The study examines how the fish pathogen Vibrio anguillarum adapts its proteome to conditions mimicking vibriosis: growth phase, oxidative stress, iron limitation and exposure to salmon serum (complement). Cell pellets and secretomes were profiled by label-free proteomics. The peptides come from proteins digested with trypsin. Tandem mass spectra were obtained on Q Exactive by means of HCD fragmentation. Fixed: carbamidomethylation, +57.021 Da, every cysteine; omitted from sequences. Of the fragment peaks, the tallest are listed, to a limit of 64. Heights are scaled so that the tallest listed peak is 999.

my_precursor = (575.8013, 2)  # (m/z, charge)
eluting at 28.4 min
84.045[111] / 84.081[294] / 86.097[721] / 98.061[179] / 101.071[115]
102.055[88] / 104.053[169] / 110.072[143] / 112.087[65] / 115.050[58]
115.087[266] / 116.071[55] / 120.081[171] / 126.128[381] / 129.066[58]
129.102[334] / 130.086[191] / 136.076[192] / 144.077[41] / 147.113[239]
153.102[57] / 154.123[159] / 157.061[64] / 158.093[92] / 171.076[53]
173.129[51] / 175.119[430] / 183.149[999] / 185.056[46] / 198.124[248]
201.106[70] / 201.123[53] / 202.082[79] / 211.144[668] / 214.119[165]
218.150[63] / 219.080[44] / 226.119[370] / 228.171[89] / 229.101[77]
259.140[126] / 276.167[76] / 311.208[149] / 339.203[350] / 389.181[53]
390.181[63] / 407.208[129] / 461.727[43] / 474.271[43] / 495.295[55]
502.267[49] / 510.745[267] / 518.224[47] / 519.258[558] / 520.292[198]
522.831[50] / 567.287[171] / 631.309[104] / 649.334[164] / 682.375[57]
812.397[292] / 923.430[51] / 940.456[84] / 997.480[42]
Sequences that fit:
1) LPQYEITISS - 0.95
Calculated mass: 1149.5918 Da; Error: -3.2 ppm; Backbone bonds with an ion: 5 of 9; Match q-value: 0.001; Neutral mass: 1149.588 Da; Order taken from the database: L1-P2, T7-S10
Ion assignments: 84.045 is Imm-E-H2O | 86.097 is Imm-L/I | 101.071 is Imm-Q | 102.055 is Imm-E | 136.076 is Imm-Y | 183.149 is a2 | 211.144 is b2 | 311.208 is a3 | 339.203 is b3 | 389.181 is PQY internal | 407.208 is y4 | 474.271 is a4 | 502.267 is b4 | 518.224 is PQYE internal | 520.292 is y5 | 567.287 is prec-NH3 2+ | 631.309 is b5 | 649.334 is y6 | 812.397 is y7 | 923.430 is y8-NH3 | 940.456 is y8